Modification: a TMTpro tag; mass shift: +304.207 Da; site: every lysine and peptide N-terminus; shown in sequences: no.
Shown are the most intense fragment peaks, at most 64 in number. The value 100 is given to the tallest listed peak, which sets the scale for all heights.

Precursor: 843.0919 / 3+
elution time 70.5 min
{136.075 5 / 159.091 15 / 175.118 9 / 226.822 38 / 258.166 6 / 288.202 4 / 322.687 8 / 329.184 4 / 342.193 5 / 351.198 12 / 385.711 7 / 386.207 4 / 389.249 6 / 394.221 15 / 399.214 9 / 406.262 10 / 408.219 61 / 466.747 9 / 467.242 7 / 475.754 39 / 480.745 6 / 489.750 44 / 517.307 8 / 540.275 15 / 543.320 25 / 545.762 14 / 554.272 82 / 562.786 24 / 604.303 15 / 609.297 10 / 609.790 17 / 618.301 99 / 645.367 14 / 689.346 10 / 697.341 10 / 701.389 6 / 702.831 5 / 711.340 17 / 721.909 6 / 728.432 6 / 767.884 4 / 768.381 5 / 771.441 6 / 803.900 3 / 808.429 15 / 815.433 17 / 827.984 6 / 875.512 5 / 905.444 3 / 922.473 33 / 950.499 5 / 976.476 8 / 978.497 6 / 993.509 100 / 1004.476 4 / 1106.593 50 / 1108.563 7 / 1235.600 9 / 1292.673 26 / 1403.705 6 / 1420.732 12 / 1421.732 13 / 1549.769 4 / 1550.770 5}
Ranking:
- THTGNYEQWIANYQQTLR (0.99)
Formula: C106[13C]7H168N30[15N]2O34 | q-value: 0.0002 | Precursor neutral mass: 2526.254 Da | Residues whose order the peaks leave open: none
Peak assignments:
| m/z | ion |
|---|---|
| 993.509 | y8 |
| 618.301 | b8 2+ |
| 554.272 | b7 2+ |
| 408.219 | b5 2+ |
| 1106.593 | y9 |
| 489.750 | b6 2+ |
| 922.473 | y7 |
| 1292.673 | y10 |
| 543.320 | b2 |
| 815.433 | b5 |
| 711.340 | b9 2+ |
| 609.790 | b8-NH3 2+ |
| 808.429 | y6 |
| 159.091 | W immonium |
| 645.367 | y5 |
| 545.762 | b7-NH3 2+ |
| 1421.732 | y11 isotope |
| 1420.732 | y11 |
| 351.198 | b4 2+ |
| 406.262 | b1 |
| 609.297 | b8-H2O 2+ |
| 1235.600 | b8 |
| 175.118 | y1 |
| 399.214 | b5-H2O 2+ |
| 322.687 | b3 2+ |
| 517.307 | y4 |
| 976.476 | y8-NH3 |
| 1403.705 | y11-NH3 |
| 978.497 | b6 |
| 389.249 | y3 |
| 701.389 | b4 |
| 480.745 | b6-H2O 2+ |
| 342.193 | b4-H2O 2+ |
| 950.499 | a6 |
| 768.381 | b10 2+ isotope |
| 702.831 | b9-NH3 2+ |
| 136.075 | Y immonium |
| 1550.770 | y12 isotope |
| 288.202 | y2 |
| 1549.769 | y12 |
| 767.884 | b10 2+ |
| 905.444 | y7-NH3 |

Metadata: Proteolytic enzyme: trypsin. Analysis was carried out on Orbitrap Fusion Lumos.